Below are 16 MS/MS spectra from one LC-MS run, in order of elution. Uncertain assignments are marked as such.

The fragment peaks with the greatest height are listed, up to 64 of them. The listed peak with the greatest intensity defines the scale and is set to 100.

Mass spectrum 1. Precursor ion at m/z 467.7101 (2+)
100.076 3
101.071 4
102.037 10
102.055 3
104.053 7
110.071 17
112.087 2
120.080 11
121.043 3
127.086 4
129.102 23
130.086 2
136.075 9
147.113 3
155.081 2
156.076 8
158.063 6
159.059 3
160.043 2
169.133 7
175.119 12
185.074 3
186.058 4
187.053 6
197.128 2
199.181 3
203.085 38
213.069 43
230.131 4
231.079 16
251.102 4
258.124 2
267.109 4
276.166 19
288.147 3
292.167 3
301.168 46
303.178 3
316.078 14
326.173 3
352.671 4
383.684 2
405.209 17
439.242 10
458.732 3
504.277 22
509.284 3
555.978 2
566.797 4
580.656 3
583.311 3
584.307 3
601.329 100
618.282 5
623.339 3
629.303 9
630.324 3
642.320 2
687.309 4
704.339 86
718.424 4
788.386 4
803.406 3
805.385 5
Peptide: (+26)-CTCPVETR [highly likely]
Calculated monoisotopic mass: 933.4048 Da
Bonds covered: 7 of 7
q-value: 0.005
Species: Akkermansia muciniphila
Order not fixed by the main ion series: none
Annotated peaks:
a1	102.037
E immonium	102.055
R-NH3 immonium	112.087
int. PV-CO	169.133
y1	175.119
int. PV	197.128
a2	203.085
b2-H2O	213.069
b2	231.079
y2	276.166
y5 2+	301.168
b3-H2O	316.078
int. PVE	326.173
y6 2+	352.671
y3	405.209
y4	504.277
y5-NH3	584.307
y5	601.329
y6-NH3	687.309
y6	704.339
y7	805.385

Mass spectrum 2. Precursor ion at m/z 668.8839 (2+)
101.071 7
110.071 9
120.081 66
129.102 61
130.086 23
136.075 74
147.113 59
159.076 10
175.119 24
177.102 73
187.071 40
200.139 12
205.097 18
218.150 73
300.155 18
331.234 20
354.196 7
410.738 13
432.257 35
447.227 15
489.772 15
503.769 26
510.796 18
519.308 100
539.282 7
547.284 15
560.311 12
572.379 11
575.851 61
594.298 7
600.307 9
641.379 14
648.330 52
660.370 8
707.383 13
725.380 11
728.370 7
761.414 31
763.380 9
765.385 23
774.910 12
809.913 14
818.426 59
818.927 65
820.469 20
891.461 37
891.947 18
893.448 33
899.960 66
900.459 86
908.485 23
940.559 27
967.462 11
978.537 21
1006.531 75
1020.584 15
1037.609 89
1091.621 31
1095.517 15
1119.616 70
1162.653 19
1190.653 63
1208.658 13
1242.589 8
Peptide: GELPPRDQLLAK [almost certain]
Calculated monoisotopic mass: 1335.7510 Da
Bonds covered: 8 of 11
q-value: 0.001
Species: Akkermansia muciniphila
Peptide ends: one end was not made by the enzyme
Order not fixed by the main ion series: G1-E2, P5-D7
Annotated peaks:
Q immonium	101.071
y1-H2O	129.102
y1-NH3	130.086
y1	147.113
a2	159.076
b2	187.071
y2-H2O	200.139
y2	218.150
b3	300.155
y3	331.234
b8 2+	447.227
b9 2+	503.769
y9-NH3 2+	510.796
y9 2+	519.308
b10 2+	560.311
y5	572.379
y10 2+	575.851
int. PPRDQ	594.298
precursor-NH3 2+	660.370
int. PPRDQL	707.383
b7	765.385
b8	893.448
y8	940.559
a9	978.537
b9	1006.531
y9-NH3	1020.584
y9	1037.609
a10	1091.621
b10	1119.616
a11	1162.653
b11	1190.653

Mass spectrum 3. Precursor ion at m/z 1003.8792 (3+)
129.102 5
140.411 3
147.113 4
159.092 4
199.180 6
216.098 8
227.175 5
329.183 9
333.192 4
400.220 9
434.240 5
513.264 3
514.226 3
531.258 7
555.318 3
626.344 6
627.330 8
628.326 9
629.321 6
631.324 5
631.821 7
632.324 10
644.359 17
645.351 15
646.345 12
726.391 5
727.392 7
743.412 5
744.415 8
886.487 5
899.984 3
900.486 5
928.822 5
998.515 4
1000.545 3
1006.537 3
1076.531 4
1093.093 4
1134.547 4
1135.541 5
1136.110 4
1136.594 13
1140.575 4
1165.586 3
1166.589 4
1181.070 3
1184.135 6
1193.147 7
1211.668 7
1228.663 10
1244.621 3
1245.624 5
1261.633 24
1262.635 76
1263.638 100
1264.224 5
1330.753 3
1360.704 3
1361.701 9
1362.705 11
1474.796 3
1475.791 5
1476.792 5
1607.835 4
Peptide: LLEQAALSC(pam)PVKHSLHPDIEIPITWK [less likely]
Annotated peaks:
y1-H2O	129.102
y1	147.113
W immonium	159.092
a2	199.180
b2	227.175
y2	333.192
y3	434.240
b5	555.318
b6	626.344
b16 2+	899.984
b16 2+ iso1	900.486
y19 2+	1136.110
y20-NH3 2+	1184.135
y10	1211.668

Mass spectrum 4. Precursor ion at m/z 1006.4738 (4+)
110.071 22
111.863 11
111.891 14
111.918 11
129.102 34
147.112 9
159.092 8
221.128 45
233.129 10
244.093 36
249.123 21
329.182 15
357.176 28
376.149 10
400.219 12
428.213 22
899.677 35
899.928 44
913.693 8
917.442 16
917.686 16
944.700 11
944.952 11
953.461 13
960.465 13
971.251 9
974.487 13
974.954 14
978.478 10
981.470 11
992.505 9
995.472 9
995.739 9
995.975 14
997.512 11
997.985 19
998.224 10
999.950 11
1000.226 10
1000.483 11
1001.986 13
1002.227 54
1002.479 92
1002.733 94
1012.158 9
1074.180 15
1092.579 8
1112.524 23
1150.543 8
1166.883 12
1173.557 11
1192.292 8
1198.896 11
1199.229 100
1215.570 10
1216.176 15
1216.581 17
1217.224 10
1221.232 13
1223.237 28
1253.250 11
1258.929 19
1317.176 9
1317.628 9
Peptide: DAGLAPYDGETNADYN(deam)GPRPPYKWLSDHPQYTWVK [less likely]
Annotated peaks:
H immonium	110.071
y1-H2O	129.102
y1	147.112
W immonium	159.092
b3	244.093
a4	329.182
b4	357.176
int. PYD	376.149
a5	400.219
b5	428.213
y14-NH3 2+	917.442
y15 2+	974.487
y24 3+	978.478
precursor-H2O 4+	1001.986
precursor-NH3 4+	1002.227
precursor-NH3 4+ iso1	1002.479
precursor-NH3 4+ iso2	1002.733
y25 3+	1012.158
y27 3+	1074.180
y28 3+	1112.524
y29 3+	1166.883
y9	1173.557
y30 3+	1199.229
y21 2+	1317.176

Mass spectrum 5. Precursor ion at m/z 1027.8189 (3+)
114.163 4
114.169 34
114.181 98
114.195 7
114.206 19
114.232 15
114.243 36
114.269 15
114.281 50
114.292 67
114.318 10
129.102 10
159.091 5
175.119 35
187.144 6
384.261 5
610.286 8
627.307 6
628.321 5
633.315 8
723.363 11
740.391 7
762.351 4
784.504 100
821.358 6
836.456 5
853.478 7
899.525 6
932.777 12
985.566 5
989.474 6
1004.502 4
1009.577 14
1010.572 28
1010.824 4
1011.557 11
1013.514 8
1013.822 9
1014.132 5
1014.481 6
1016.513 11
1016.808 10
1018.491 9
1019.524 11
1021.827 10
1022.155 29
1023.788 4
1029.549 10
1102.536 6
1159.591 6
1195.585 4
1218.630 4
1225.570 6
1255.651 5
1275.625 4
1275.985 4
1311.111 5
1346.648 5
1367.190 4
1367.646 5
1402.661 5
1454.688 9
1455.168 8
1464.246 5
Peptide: GVE(-h2o)ICDLAM(ox)DYERCLINRQVENGIACR [less likely]; alternatively GVEICDLAM(ox)DYE(-h2o)RCLINRQVENGIACR [less likely]; alternatively GVEICD(-h2o)LAM(ox)DYERCLINRQVENGIACR [less likely]; alternatively GVEICDLAM(ox)D(-h2o)YERCLINRQVENGIACR [less likely]
Too few site-determining ions to place the modification firmly.
Annotated peaks under the best match:
a2	129.102
y1	175.119
y6	633.315
y7	762.351
y9	989.474
precursor-H2O 3+	1021.827
precursor-NH3 3+	1022.155
b25 2+	1402.661
y25-NH3 2+	1454.688

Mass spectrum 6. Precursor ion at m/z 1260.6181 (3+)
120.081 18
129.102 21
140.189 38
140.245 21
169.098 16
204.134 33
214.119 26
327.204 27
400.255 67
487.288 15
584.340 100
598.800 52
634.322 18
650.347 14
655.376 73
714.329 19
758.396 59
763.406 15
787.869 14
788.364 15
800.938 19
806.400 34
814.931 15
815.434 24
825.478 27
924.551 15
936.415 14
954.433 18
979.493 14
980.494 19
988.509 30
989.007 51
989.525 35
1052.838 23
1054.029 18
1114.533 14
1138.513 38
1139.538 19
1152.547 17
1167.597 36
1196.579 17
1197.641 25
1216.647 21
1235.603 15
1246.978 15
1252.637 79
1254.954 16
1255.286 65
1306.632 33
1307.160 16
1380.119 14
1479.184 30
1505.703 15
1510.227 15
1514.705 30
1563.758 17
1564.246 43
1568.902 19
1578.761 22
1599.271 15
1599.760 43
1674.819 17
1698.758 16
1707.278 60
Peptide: VNLIGEHTDYNNGFVMPMALDNHC(pam)VVAVAPSPVGK [less likely]
Annotated peaks:
F immonium	120.081
y1-H2O	129.102
y2	204.134
b2	214.119
b3	327.204
y4	400.255
y5	487.288
y6	584.340
y7	655.376
b13 2+	714.329
b7	763.406
b14 2+	787.869
b14 2+ iso1	788.364
y9	825.478
y10	924.551
b9	979.493
y19 2+	988.509
y19 2+ iso1	989.007
y20 2+	1054.029

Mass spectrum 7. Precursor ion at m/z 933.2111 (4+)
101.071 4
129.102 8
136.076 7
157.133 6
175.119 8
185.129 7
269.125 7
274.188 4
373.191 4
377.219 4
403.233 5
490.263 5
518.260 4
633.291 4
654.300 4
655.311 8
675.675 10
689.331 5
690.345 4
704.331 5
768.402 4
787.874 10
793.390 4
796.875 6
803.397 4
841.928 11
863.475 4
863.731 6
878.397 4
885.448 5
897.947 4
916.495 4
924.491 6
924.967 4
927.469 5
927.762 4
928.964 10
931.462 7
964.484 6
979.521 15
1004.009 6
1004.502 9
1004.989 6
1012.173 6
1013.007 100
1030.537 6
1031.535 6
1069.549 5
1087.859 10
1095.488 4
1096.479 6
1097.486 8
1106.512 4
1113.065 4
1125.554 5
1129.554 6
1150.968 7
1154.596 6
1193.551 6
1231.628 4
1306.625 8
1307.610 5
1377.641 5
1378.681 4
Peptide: ALGYMEKPC(pam)EIAQSIPASSPEDFNAKLLHDLDR [more likely than not]
Annotated peaks:
Q immonium	101.071
Y immonium	136.076
a2	157.133
y1	175.119
b2	185.129
y3	403.233
y4	518.260
y5	655.311
y18 3+	675.675
b12 2+	689.331
y6	768.402
b14-H2O 2+	787.874
b7	793.390
b14 2+	796.875
y14 2+	841.928
y7-H2O	863.475
y15 2+	885.448
y16 2+	928.964
y17 2+	964.484
y18-H2O 2+	1004.009
y18-NH3 2+	1004.502
y18 2+	1013.007
y19 2+	1069.549
y20 2+	1113.065
b10	1193.551
b11	1306.625
b12	1377.641

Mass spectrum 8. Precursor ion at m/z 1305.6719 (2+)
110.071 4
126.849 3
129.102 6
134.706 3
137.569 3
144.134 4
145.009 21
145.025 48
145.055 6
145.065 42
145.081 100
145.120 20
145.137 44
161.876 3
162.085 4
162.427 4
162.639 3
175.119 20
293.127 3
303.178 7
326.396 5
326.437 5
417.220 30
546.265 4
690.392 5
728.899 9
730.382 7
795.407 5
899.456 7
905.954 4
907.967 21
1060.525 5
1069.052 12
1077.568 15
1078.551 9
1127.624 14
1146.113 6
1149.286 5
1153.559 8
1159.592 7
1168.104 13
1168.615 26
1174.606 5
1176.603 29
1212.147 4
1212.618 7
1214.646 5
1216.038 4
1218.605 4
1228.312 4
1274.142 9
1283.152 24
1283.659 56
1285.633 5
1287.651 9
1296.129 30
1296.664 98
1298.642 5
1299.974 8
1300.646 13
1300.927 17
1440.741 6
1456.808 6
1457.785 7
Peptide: WAPTPLEQTESLEQLRALENGAR as its M+1 isotope [almost certain]
Calculated monoisotopic mass: 2608.3245 Da
Bonds covered: 11 of 22
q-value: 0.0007
Species: Akkermansia muciniphila
Order not fixed by the main ion series: P3-T4, P5-E7, Q8-E10, S11-E13, Q14-R16, A17-L18, G21-A22
Annotated peaks:
y1	175.119
y3	303.178
y4	417.220
y5	546.265
y13 2+	728.899
y7	730.382
b7	795.407
y16-NH3 2+	899.456
y16 2+	907.967
y19-NH3 2+	1069.052
y19 2+	1077.568
y10	1127.624
b10	1153.559
y21-NH3 2+	1168.104
y21-NH3 2+ iso1	1168.615
y21 2+	1176.603
y22 2+	1212.147
precursor-NH3 2+	1296.664
y13	1456.808

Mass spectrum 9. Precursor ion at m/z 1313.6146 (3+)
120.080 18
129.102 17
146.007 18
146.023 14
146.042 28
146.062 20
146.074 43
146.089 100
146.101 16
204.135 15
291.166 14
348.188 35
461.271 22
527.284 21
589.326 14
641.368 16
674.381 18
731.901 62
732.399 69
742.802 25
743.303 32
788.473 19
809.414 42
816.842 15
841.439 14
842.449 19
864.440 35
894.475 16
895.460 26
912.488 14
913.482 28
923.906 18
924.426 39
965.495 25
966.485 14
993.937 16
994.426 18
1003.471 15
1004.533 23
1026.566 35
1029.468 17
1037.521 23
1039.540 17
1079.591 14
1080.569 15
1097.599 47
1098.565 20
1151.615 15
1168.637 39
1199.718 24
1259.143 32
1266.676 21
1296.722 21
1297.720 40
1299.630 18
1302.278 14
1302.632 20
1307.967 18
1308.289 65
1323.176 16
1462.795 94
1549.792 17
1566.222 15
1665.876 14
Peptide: TM(ox)NRFTIT(-h2o)CADECFLTGTAAECVPVTKLDGYQLGSGK [less likely]; alternatively T(-h2o)M(ox)NRFTITCADECFLTGTAAECVPVTKLDGYQLGSGK [less likely]; alternatively TM(ox)NRFT(-h2o)ITCADECFLTGTAAECVPVTKLDGYQLGSGK [less likely]
Too few site-determining ions to place the modification firmly.
Annotated peaks under the best match:
F immonium	120.080
y1-H2O	129.102
y3 2+	146.089
y2	204.135
y3	291.166
y4	348.188
y5	461.271
y6	589.326
y14 2+	731.901
y14 2+ iso1	732.399
b13 2+	742.802
b13 2+ iso1	743.303
y8	809.414
y9	924.426
b18-NH3 2+	993.937
y10	1037.521
y12	1266.676
precursor-NH3 3+	1307.967
y14	1462.795

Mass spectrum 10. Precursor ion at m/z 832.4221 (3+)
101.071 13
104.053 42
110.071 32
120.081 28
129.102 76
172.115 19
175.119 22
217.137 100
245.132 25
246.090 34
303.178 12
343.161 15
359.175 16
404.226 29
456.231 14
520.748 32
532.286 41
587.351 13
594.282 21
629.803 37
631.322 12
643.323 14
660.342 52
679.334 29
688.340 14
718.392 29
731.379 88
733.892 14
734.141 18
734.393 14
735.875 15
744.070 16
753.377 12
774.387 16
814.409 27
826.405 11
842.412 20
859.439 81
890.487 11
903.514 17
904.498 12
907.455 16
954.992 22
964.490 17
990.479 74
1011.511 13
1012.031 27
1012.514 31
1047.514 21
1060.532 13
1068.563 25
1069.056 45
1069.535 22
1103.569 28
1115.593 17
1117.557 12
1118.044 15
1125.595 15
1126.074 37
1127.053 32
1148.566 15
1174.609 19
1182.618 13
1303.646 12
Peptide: MLNN(deam)LTTKFQEALMQAQQTAGR [more likely than not]; alternatively MLN(deam)NLTTKFQEALMQAQQTAGR [less likely]; alternatively MLNNLTTKFQEALMQAQQTAGR as its M+1 isotope [less likely]
Species: Akkermansia muciniphila
Annotated peaks under the best match:
Q immonium	101.071
M immonium	104.053
F immonium	120.081
y1	175.119
a2	217.137
b2	245.132
y3	303.178
int. LNN(deam)	343.161
b3	359.175
y4	404.226
y5	532.286
y6-NH3	643.323
y6	660.342
b6	688.340
y7	731.379
b13 2+	753.377
precursor-H2O 3+	826.405
y8-NH3	842.412
y8	859.439
y17 2+	954.992
y9	990.479
y18 2+	1011.511
b9-NH3	1047.514
y19-NH3 2+	1060.532
y19 2+	1069.056
y10	1103.569
y20-NH3 2+	1117.557
y20 2+	1126.074
y11	1174.609
y21 2+	1182.618
y12	1303.646

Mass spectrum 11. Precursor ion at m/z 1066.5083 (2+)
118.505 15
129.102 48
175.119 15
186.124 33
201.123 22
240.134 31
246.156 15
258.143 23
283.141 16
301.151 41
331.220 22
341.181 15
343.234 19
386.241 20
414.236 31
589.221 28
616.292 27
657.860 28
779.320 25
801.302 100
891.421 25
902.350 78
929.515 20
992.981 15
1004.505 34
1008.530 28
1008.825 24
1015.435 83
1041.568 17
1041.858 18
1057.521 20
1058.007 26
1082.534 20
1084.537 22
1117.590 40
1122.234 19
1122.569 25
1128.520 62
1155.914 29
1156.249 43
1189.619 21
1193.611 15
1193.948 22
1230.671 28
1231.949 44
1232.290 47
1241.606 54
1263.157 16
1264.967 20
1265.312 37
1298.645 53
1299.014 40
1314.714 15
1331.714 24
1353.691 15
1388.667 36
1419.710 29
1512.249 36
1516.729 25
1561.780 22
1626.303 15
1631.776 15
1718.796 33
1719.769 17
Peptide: GKDISDQFLILTPDFSGQE, carrying a sodium ion in place of a proton (+21.982 Da) at an undetermined site [highly likely]
Species: Akkermansia muciniphila
Annotated peaks:
b2	186.124
int. IS	201.123
b3-H2O	283.141
b3	301.151
a4	386.241
b4	414.236
y5	589.221
b6	616.292
y7	801.302
b8	891.421
y8	902.350
b9	1004.505
y9	1015.435
precursor-NH3 2+	1058.007
b10	1117.590
y10	1128.520
b11	1230.671
y11	1241.606
b12	1331.714
y12	1388.667
y13	1516.729
y15	1718.796

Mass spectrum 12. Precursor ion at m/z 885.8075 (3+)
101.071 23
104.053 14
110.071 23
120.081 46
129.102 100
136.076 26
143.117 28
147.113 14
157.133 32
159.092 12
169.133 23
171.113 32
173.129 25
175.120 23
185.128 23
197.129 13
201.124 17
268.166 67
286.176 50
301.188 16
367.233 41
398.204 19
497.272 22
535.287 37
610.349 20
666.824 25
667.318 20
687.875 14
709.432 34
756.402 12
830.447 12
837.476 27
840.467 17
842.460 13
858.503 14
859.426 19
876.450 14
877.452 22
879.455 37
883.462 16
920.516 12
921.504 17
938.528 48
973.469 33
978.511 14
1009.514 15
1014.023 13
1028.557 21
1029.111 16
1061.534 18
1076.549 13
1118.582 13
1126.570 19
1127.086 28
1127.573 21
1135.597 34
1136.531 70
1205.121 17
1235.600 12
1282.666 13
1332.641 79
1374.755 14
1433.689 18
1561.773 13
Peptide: ALTVPGDKVLVQTPVYNCFFSSIR as its M+1 isotope [almost certain]
Calculated monoisotopic mass: 2653.3938 Da
Bonds covered: 12 of 23
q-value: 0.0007
Species: Akkermansia muciniphila
Order not fixed by the main ion series: A1-L2, P5-V11, F19-I23
Annotated peaks:
Q immonium	101.071
F immonium	120.081
Y immonium	136.076
a2	157.133
int. VP-CO	169.133
int. TV-CO	173.129
y1	175.120
b2	185.128
int. VP	197.129
int. TV	201.124
b3-H2O	268.166
b3	286.176
b4-H2O	367.233
int. PGDK	398.204
int. PGDKV	497.272
y11 2+	666.824
y6	756.402
y7	859.426
precursor-H2O 3+	879.455
y8	973.469
y20-H2O 2+	1126.570
y20-NH3 2+	1127.086
y20 2+	1135.597
y9	1136.531
y10	1235.600
y11	1332.641
y12	1433.689
y13	1561.773

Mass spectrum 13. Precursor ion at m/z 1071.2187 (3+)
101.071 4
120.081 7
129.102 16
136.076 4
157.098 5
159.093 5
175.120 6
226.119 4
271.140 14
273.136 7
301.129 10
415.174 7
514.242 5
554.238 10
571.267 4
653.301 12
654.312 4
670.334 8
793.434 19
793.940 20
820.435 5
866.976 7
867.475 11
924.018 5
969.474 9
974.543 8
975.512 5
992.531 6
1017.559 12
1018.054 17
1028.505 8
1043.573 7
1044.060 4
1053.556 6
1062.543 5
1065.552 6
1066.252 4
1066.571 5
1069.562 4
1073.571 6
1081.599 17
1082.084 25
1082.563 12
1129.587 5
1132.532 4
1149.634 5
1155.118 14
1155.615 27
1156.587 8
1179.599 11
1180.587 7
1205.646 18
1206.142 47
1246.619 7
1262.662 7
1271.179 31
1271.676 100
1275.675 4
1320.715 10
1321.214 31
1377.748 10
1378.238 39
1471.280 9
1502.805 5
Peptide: GVNWNVMTFQSTLFPLRAGEVTASGTVTAR as its M+1 isotope [about even]; alternatively GVNWNVMTFQ(deam)STLFPLRAGEVTASGTVTAR [less likely]
Either deamidation, or the instrument picked a heavier isotope.
Species: Akkermansia muciniphila
Annotated peaks under the best match:
Q immonium	101.071
F immonium	120.081
a2	129.102
b2	157.098
W immonium	159.093
y1	175.120
b3	271.140
int. NWN	415.174
int. VNWN	514.242
b5-NH3	554.238
b5	571.267
b6-NH3	653.301
b6	670.334
y16 2+	793.434
y16 2+ iso1	793.940
y17 2+	866.976
y17 2+ iso1	867.475
y20 2+	1017.559
y20 2+ iso1	1018.054
y11-H2O	1073.571
y21 2+	1081.599
y22 2+	1155.118
y22 2+ iso1	1155.615
y23 2+	1205.646
y23 2+ iso1	1206.142
y24-NH3 2+	1262.662
y24 2+	1271.179
y24 2+ iso1	1271.676
y25 2+	1320.715
y25 2+ iso1	1321.214

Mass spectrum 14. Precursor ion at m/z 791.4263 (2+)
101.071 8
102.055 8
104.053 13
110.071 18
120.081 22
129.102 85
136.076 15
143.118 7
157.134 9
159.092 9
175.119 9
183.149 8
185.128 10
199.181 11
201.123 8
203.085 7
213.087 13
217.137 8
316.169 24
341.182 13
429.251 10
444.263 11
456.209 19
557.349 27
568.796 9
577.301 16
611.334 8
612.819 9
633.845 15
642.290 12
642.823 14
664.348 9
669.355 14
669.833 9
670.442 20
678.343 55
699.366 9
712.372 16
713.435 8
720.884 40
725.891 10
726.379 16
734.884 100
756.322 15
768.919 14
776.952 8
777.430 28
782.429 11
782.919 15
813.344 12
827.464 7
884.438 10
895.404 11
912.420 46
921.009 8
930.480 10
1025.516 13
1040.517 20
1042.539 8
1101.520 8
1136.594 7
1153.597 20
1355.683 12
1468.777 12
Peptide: no reliable match

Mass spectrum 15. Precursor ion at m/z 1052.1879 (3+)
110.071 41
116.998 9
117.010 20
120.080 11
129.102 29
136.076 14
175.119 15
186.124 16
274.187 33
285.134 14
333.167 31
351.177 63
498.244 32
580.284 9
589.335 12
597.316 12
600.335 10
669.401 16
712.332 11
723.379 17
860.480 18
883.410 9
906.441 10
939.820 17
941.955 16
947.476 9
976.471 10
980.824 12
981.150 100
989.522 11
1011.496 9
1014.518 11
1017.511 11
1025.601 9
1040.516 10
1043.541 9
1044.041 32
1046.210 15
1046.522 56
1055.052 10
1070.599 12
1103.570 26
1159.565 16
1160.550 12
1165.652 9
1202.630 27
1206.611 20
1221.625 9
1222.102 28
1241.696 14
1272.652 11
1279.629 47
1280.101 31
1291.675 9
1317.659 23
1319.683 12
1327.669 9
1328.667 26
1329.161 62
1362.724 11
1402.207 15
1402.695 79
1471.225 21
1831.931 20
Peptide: NVHFVDGNYLIACFDKDVNESAITEIAR as its M+1 isotope [almost certain]
Calculated monoisotopic mass: 3152.5237 Da
Bonds covered: 15 of 27
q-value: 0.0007
Species: Akkermansia muciniphila
Order not fixed by the main ion series: N1-H3, G7-N8, Y9-L10, A12-D15, S21-I23, T24-A27
Annotated peaks:
H immonium	110.071
F immonium	120.080
Y immonium	136.076
y1	175.119
a2	186.124
b3-H2O	333.167
b3	351.177
b4	498.244
b10 2+	580.284
y5	589.335
b5	597.316
b6	712.332
y13 2+	723.379
y8	860.480
b8	883.410
b17 2+	976.471
y9	989.522
y10	1103.570
b10	1159.565
y11	1202.630
y22 2+	1221.625
b11	1272.652
y12	1317.659
y24 2+	1328.667
y24 2+ iso1	1329.161
y25 2+	1402.207

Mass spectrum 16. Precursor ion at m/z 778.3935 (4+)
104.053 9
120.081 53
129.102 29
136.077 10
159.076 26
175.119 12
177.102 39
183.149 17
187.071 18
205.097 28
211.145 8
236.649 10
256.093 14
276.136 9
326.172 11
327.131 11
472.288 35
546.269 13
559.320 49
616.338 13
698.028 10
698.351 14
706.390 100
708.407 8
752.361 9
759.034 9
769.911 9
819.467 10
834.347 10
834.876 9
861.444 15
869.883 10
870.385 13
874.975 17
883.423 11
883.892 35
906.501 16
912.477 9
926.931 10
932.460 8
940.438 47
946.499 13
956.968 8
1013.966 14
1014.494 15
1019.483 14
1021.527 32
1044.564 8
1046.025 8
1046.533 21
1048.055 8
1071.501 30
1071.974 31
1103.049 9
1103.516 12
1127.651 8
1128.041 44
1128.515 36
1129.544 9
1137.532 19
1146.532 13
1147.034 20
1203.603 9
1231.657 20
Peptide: GFATGDENKVPDM(ox)PIGVIPIDSIFSPVTR plus a sodium ion in place of a proton (+21.982 Da), site not determined [about even]
Annotated peaks:
M immonium	104.053
F immonium	120.081
int. TG	159.076
y1	175.119
a2	177.102
int. PI-CO	183.149
b2	205.097
int. PI	211.145
y4 2+	236.649
b3	276.136
int. PID	326.172
y4	472.288
y5	559.320
y11 2+	616.338
y6	706.390
y7	819.467
b17 2+	883.892
y8	906.501
b18 2+	940.438
b10	1019.483
y9	1021.527
y19 2+	1046.533
b21 2+	1103.049
b22-H2O 2+	1137.532
b22 2+	1146.532
b22 2+ iso1	1147.034
y11	1231.657

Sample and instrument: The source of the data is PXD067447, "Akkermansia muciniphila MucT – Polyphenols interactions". Sample source (organism): Akkermansia muciniphila ATCC BAA-835. The protease used was trypsin. The spectra come from Orbitrap Exploris 480, and fragmentation was by HCD.